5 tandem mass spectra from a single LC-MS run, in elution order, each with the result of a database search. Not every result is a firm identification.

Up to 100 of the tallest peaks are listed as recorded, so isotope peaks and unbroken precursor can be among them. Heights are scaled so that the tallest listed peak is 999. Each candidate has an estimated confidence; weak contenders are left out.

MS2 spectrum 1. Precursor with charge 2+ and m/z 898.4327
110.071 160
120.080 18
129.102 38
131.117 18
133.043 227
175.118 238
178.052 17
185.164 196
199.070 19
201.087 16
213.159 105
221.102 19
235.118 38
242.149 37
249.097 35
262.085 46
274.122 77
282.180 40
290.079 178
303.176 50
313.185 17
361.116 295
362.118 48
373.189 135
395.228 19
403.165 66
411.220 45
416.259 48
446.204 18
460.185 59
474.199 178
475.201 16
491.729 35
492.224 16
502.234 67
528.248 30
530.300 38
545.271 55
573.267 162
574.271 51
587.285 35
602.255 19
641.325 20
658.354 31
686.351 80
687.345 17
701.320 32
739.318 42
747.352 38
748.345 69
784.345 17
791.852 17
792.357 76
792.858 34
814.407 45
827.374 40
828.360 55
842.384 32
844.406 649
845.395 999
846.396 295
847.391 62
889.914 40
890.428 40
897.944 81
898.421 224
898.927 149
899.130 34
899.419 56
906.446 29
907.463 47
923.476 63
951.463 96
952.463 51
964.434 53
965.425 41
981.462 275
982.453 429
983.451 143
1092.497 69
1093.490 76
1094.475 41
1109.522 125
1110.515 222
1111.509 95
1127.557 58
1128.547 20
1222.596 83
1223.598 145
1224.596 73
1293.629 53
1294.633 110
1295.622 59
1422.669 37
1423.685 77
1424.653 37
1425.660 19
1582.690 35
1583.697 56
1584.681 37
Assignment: VLC[Carbamidomethyl]EALQHPGC[Carbamidomethyl]N[Deamidated]IQR
ID confidence: 90%
Other candidates: none
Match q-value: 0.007 | From protein: NACHT, LRR and PYD domains-containing protein 3 (Nlrp3, Q8R4B8) | Species: Mus musculus
Fragment ions: 110.071: imm H; 133.043: imm C(cam); 175.118: y1; 185.164: a2; 201.087: int(EA); 213.159: b2; 235.118: int(HP); 242.149: int(LQ); 262.085: int(C[Carbamidomethyl]E-CO); 274.122: int(LC[Carbamidomethyl]); 290.079: int(C[Carbamidomethyl]E); 303.176: y2; 313.185: int(ALQ); 361.116: int(C[Carbamidomethyl]EA); 362.118: int(C[Carbamidomethyl]EA) M+1; 373.189: b3; 403.165: int(LC[Carbamidomethyl]E); 416.259: y3; 474.199: int(LC[Carbamidomethyl]EA); 475.201: int(LC[Carbamidomethyl]EA) M+1; 491.729: y8++; 502.234: b4; 545.271: a5; 573.267: b5; 574.271: b5 M+1; 658.354: a6; 686.351: b6; 747.352: b13++; 748.345: y6; 792.357: y13++; 792.858: y13++ M+1; 814.407: b7; 828.360: y7-NH3; 845.395: y7; 846.396: y7 M+1; 847.391: y7 M+2; 889.914: p-NH3++; 923.476: a8; 951.463: b8; 952.463: b8 M+1; 965.425: y8-NH3; 982.453: y8; 983.451: y8 M+1; 1093.490: y9-NH3; 1110.515: y9; 1111.509: y9 M+1; 1223.598: y10; 1224.596: y10 M+1; 1294.633: y11; 1423.685: y12; 1583.697: y13

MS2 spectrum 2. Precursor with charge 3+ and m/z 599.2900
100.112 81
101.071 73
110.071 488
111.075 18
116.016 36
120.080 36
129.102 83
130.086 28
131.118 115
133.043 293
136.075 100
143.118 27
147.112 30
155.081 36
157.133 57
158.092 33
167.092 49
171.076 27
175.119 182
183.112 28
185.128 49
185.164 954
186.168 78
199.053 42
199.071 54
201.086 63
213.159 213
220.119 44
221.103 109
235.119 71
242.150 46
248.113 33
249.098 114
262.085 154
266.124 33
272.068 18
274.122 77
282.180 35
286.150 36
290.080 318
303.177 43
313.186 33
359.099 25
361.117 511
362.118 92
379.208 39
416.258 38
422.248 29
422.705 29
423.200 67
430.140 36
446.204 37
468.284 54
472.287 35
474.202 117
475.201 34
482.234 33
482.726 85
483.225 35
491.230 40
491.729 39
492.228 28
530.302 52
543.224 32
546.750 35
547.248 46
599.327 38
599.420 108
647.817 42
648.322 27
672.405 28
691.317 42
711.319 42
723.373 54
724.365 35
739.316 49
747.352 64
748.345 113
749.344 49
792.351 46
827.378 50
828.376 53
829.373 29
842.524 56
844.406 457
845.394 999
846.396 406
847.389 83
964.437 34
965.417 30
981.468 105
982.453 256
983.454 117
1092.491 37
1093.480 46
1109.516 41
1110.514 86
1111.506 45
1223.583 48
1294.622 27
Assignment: VLC[Carbamidomethyl]EALQ[Deamidated]HPGC[Carbamidomethyl]NIQR
ID confidence: 70%
Other candidates: VLC[Carbamidomethyl]EALQHPGC[Carbamidomethyl]N[Deamidated]IQR, 20%
The site of the modification is ambiguous.
From protein: NACHT, LRR and PYD domains-containing protein 3 (Nlrp3, Q8R4B8) | Species: Mus musculus
Fragment ions, assuming the first: 101.071: imm Q; 110.071: imm H; 111.075: imm H M+1; 133.043: imm C(cam); 158.092: y1-NH3; 175.119: y1; 185.164: a2; 186.168: a2 M+1; 213.159: b2; 286.150: y2-NH3; 303.177: y2; 361.117: int(C[Carbamidomethyl]EA); 362.118: int(C[Carbamidomethyl]EA) M+1; 416.258: y3; 422.705: y7++; 474.202: int(LC[Carbamidomethyl]EA); 475.201: int(LC[Carbamidomethyl]EA) M+1; 482.726: y8-NH3++; 483.225: y8-NH3++ M+1; 491.230: y8++; 491.729: y8++ M+1; 492.228: y8++ M+2; 530.302: y4; 547.248: y9-NH3++; 647.817: y11++; 648.322: y11++ M+1; 747.352: y6; 792.351: y13++; 827.378: y7-NH3; 828.376: y7-NH3 M+1; 829.373: y7-NH3 M+2; 844.406: y7; 964.437: y8-NH3; 981.468: y8; 1093.480: y9-NH3; 1110.514: y9; 1223.583: y10; 1294.622: y11

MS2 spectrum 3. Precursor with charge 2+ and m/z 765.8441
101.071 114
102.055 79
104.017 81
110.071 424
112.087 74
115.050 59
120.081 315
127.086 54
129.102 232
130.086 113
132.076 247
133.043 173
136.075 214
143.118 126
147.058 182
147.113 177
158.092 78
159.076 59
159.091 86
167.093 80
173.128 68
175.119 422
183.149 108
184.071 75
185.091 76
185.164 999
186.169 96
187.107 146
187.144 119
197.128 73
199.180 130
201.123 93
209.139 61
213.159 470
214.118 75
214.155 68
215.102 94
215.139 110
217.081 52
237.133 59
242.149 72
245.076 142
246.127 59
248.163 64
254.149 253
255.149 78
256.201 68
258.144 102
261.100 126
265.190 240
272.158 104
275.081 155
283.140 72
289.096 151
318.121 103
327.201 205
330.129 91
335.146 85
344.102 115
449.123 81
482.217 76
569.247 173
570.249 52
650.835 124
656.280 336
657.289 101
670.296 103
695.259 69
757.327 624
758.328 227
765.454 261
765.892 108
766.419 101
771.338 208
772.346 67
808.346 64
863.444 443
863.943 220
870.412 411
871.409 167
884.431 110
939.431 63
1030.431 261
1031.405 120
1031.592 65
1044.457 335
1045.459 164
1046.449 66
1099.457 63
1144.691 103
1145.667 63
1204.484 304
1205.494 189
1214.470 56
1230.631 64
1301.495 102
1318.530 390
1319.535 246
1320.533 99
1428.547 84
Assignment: LVNC[Carbamidomethyl]C[Propionamide]LTSSFC[Carbamidomethyl]R
ID confidence: 90%
Other candidates: none
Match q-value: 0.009 | From protein: NACHT, LRR and PYD domains-containing protein 3 (Nlrp3, Q8R4B8) | Species: Mus musculus
Fragment ions: 112.087: imm R-NH3; 120.081: imm F; 133.043: imm C(cam); 158.092: y1-NH3; 175.119: y1; 185.164: a2; 186.169: a2 M+1; 213.159: b2; 318.121: y2-NH3; 327.201: b3; 335.146: y2; 449.123: int(NC[Carbamidomethyl]C[Propionamide]); 482.217: y3; 569.247: y4; 570.249: y4 M+1; 656.280: y5; 657.289: y5 M+1; 757.327: y6; 758.328: y6 M+1; 870.412: y7; 871.409: y7 M+1; 1044.457: y8; 1045.459: y8 M+1; 1204.484: y9; 1205.494: y9 M+1; 1301.495: y10-NH3; 1318.530: y10; 1319.535: y10 M+1; 1320.533: y10 M+2

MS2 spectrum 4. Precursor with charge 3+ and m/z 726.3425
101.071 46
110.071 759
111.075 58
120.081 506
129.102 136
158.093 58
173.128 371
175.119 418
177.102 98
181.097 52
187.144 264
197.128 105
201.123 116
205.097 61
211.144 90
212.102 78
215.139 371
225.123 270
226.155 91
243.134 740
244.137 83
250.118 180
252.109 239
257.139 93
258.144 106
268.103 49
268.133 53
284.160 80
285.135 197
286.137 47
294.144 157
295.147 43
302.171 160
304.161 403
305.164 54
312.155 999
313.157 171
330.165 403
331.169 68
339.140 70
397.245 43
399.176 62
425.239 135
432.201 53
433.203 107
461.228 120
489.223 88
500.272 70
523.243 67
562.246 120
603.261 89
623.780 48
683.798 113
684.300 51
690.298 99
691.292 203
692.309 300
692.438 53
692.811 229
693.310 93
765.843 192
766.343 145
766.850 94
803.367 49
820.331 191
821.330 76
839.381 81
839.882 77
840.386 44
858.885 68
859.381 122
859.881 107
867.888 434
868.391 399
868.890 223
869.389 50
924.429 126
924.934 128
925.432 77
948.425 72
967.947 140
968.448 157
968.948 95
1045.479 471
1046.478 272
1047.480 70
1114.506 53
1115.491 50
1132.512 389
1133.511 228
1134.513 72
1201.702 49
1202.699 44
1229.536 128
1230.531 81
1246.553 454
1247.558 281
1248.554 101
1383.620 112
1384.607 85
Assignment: [Formyl]-TLSLGFFHNSPKEEEEER
ID confidence: 85%
Other candidates: none
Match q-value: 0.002 | From protein: NACHT, LRR and PYD domains-containing protein 3 (Nlrp3, Q8R4B8) | Species: Mus musculus
Fragment ions: 110.071: imm H; 111.075: imm H M+1; 120.081: imm F; 158.093: y1-NH3; 173.128: int(LS-CO); 175.119: y1; 177.102: int(GF-CO); 201.123: int(LS); 205.097: int(GF); 215.139: a2; 225.123: b2-H2O; 226.155: int(PK); 243.134: b2; 244.137: b2 M+1; 252.109: int(HN); 257.139: int(FH-CO); 258.144: int(KE); 285.135: int(FH); 286.137: int(FH) M+1; 302.171: a3; 304.161: y2; 305.164: y2 M+1; 312.155: b3-H2O; 313.157: b3-H2O M+1; 330.165: b3; 331.169: b3 M+1; 339.140: int(HNS); 399.176: int(FHN); 425.239: b4-H2O; 432.201: int(FFH); 433.203: y3; 489.223: int(GFFH); 500.272: b5; 523.243: y8++; 562.246: y4; 623.780: y10++; 683.798: y11-NH3++; 684.300: y11-NH3++ M+1; 691.292: y5; 692.309: y11++; 692.811: y11++ M+1; 693.310: y11++ M+2; 765.843: y12++; 766.343: y12++ M+1; 766.850: y12++ M+2; 820.331: y6; 821.330: y6 M+1; 839.381: y13++; 839.882: y13++ M+1; 840.386: y13++ M+2; 858.885: y14-H2O++; 859.381: y14-NH3++; 859.881: y14-NH3++ M+1; 867.888: y14++; 868.391: y14++ M+1; 868.890: y14++ M+2; 869.389: y14++ M+3; 924.429: y15++; 924.934: y15++ M+1; 925.432: y15++ M+2; 948.425: y7; 967.947: y16++; 968.448: y16++ M+1; 968.948: y16++ M+2; 1045.479: y8; 1046.478: y8 M+1; 1047.480: y8 M+2; 1114.506: y9-H2O; 1115.491: y9-NH3; 1132.512: y9; 1133.511: y9 M+1; 1134.513: y9 M+2; 1229.536: y10-NH3; 1230.531: y10-NH3 M+1; 1246.553: y10; 1247.558: y10 M+1; 1248.554: y10 M+2; 1383.620: y11

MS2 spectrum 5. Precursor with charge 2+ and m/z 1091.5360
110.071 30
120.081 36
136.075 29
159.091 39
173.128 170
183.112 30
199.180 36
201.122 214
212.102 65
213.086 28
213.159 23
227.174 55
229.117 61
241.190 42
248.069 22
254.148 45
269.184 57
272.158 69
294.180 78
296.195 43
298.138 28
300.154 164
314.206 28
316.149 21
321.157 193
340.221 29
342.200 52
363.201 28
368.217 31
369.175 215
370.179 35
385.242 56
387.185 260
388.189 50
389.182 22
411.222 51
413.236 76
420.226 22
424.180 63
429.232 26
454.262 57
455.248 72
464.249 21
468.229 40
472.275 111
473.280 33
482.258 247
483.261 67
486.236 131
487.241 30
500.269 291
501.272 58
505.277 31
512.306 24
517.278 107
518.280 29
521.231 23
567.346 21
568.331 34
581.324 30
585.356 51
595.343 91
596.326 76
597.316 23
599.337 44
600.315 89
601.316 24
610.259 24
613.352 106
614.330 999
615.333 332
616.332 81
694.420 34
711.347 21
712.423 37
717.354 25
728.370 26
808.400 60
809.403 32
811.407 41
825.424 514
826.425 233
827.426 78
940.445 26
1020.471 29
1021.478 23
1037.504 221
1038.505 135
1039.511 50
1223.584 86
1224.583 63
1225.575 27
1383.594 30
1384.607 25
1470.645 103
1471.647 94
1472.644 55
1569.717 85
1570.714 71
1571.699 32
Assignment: SLADLIVSC[Carbamidomethyl]WPDPNPPVC[Propionamide]K
ID confidence: 75%
Other candidates: none
Fragment ions: 159.091: imm W; 173.128: a2; 183.112: b2-H2O; 199.180: int(LI-CO); 201.122: b2; 212.102: int(PN); 213.086: int(PD); 213.159: int(IV); 227.174: int(LI); 229.117: int(DL); 248.069: int(SC[Carbamidomethyl]); 254.148: b3-H2O; 272.158: b3; 294.180: int(PPV); 300.154: int(LAD); 321.157: y2; 342.200: int(DLI); 369.175: b4-H2O; 370.179: b4-H2O M+1; 387.185: b4; 388.189: b4 M+1; 413.236: int(LADL); 420.226: y3; 424.180: int(PDPN); 468.229: int(PPVC[Propionamide]); 472.275: a5; 473.280: a5 M+1; 482.258: b5-H2O; 483.261: b5-H2O M+1; 500.269: b5; 501.272: b5 M+1; 505.277: int(PNPPV); 517.278: y4; 518.280: y4 M+1; 521.231: int(PDPNP); 585.356: a6; 595.343: b6-H2O; 613.352: b6; 614.330: y5; 615.333: y5 M+1; 616.332: y5 M+2; 711.347: y6-NH3; 712.423: b7; 728.370: y6; 808.400: y7-NH3; 809.403: y7-NH3 M+1; 825.424: y7; 826.425: y7 M+1; 827.426: y7 M+2; 940.445: y8; 1020.471: y9-NH3; 1021.478: y9-NH3 M+1; 1037.504: y9; 1038.505: y9 M+1; 1039.511: y9 M+2; 1223.584: y10; 1224.583: y10 M+1; 1470.645: y12; 1471.647: y12 M+1; 1472.644: y12 M+2; 1569.717: y13; 1570.714: y13 M+1

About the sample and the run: The analysed material came from Mus musculus. Enzyme used for proteolysis: trypsin. Instrument: Q Exactive HF; fragmentation: HCD.